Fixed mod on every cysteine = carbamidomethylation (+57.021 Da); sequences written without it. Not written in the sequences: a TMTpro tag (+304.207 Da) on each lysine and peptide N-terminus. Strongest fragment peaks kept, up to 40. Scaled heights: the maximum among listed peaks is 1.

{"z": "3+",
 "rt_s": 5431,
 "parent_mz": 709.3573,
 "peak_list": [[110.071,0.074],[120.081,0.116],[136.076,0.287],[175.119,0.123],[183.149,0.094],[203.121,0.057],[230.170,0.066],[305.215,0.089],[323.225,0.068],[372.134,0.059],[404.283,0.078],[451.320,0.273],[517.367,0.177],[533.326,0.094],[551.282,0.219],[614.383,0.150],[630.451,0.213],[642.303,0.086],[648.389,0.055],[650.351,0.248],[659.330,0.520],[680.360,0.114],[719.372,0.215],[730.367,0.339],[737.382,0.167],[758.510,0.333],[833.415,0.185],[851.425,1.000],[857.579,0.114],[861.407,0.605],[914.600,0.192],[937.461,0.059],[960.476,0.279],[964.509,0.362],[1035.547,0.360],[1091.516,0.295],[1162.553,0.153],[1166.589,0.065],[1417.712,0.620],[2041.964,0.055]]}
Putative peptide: MDVSNLAMVMAPNCLR (0.99)
Mods: only the fixed ones; Chemical formula: C82[13C]7H153N23[15N]2O26S4; Calculated monoisotopic mass: 2125.0477 Da; Precursor error: +1.1 ppm; Source protein: Rho GTPase-activating protein 39 (Arhgap39, P18890); Location: 50-65; Species: Rattus norvegicus; Order taken from the database: M1-D2, P12-L15
Peaks accounted for:
ion	m/z
b5	851.425
y7	861.407
y5	659.330
b6	964.509
b7	1035.547
y6	730.367
y9	1091.516
y8	960.476
b3	650.351
b2	551.282
b4-H2O	719.372
b5-H2O	833.415
b4	737.382
y10	1162.553
y1	175.119
tag ion	305.215
y5-NH3	642.303
b8	1166.589
internal PNC	372.134

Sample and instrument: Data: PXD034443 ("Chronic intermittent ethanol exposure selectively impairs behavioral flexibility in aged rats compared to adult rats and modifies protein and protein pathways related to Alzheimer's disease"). Species of origin: Rattus norvegicus. Peptides were generated by digestion with trypsin. Instrument of acquisition: Q Exactive HF.